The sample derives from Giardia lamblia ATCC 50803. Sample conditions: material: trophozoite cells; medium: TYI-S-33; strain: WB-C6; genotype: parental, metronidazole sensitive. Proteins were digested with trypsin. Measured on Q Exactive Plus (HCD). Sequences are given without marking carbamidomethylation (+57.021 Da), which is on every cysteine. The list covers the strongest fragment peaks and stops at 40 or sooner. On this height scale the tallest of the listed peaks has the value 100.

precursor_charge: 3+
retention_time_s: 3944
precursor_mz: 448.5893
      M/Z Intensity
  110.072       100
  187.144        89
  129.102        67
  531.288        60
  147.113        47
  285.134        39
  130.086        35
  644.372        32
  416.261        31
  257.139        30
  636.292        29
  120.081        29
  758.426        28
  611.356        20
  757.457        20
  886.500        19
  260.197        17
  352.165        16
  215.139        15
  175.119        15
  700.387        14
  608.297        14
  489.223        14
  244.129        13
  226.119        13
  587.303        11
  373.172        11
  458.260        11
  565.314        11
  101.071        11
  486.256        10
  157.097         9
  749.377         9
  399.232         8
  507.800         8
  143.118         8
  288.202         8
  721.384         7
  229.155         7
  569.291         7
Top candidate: TLDKEILDQIR (prob. 0.99)
PTMs: none | Chemical formula: C58H102N16O20 | Mass error: +0.3 ppm | Bond coverage: 9 of 10 | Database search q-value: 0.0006 | Observed mass: 1342.746 Da
Peak annotations: {"175.119": "y1", "288.202": "y2", "416.261": "y3", "531.288": "y4", "644.372": "y5", "757.457": "y6", "886.500": "y7", "507.800": "y8++", "565.314": "y9++", "215.139": "b2", "458.260": "b4", "587.303": "b5", "700.387": "b6", "399.232": "y3-NH3", "257.139": "y4-H2O++", "569.291": "b5-H2O", "187.144": "a2", "244.129": "internal-DK", "373.172": "internal-DKE", "486.256": "internal-LDKE", "101.071": "immonium Q"}